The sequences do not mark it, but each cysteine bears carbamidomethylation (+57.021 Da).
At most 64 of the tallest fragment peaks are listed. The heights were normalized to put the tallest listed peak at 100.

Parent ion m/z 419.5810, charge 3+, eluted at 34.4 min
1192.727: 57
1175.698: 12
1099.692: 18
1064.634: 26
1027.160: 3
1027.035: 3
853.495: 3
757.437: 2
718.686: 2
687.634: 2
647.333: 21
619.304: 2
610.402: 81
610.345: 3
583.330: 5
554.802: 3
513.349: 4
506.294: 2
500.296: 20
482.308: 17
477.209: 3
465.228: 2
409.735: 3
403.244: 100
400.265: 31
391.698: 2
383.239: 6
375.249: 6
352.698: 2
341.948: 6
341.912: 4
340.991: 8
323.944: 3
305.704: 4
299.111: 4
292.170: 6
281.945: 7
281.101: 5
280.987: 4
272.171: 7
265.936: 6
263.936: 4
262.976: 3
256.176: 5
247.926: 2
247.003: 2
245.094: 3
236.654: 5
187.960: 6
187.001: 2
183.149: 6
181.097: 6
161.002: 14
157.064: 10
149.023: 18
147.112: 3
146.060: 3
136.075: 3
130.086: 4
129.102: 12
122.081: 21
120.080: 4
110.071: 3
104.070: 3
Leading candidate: RVFPM[Oxidation]PLPRK
Certainty: confident, 99%
Modifications: oxidation on M5; Chemical formula: C58H97N17O12S; Calculated mass: 1255.7223 Da; Precursor mass error: -0.9 ppm; Explained intensity: 48%; Bond coverage: 7 of 9; Species: Homo sapiens
Fragment assignments:
403.244  b3
610.402  y5
400.265  y3
647.333  b5
500.296  b4
129.102  y1-H2O
383.239  y3-NH3
375.249  a3
583.330  b5-CH4SO
256.176  b2
513.349  y4
120.080  b2-NH3^2+
305.704  y5^2+
130.086  y1-NH3
147.112  y1
245.094  int(PM[Oxidation])
757.437  y6

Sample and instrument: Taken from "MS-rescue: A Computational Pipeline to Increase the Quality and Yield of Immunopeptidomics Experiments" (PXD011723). The material is from Homo sapiens. No digest: the peptides were measured without adding a protease. MS/MS acquired on Orbitrap Fusion Lumos.